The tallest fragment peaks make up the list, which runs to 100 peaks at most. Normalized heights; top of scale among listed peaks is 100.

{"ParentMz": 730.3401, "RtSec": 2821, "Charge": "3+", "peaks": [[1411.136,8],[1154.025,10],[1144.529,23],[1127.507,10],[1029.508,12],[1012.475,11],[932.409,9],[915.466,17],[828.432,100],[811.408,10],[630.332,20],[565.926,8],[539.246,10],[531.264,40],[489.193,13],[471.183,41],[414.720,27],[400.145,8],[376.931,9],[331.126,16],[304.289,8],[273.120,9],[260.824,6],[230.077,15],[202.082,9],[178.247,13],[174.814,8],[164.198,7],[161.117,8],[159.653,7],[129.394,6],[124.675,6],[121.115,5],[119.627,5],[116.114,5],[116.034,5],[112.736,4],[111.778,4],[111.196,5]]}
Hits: {"ESSNAITNDLDNSPTVNQNR": 0.90}
Formula: C86H141N29O38
Error: -0.3 ppm
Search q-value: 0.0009
Source protein: Plasmin and fibronectin-binding protein A (pfbA, Q8CYC9)
Protein positions: 61-80
Stretches of unproven order: E1-A5, I6-L10, P14-T15, N17-R20
Fragment ions: y4 at 531.26; y5 at 630.33; y7 at 828.43; y7^2 at 414.72; y8 at 915.47; y9 at 1029.51; y10 at 1144.53; b5 at 489.19; y7-NH3 at 811.41; y9-NH3 at 1012.48; y10-NH3 at 1127.51; b4-H2O at 400.15; b5-H2O at 471.18; int SN at 202.08; int ND at 230.08; int SNA at 273.12; int TND at 331.13

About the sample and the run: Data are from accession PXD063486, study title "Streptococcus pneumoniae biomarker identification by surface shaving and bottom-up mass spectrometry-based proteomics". The material is from Streptococcus pneumoniae. Sample details: strain: CCUG 17113; material: intact cells (surface-shaved peptides); medium: Columbia agar with 5% horse blood; time: 18 h (stationary phase); extract: trypsin surface shaving; method: Orbitrap Fusion Lumos, DDA. Digestion protease: trypsin.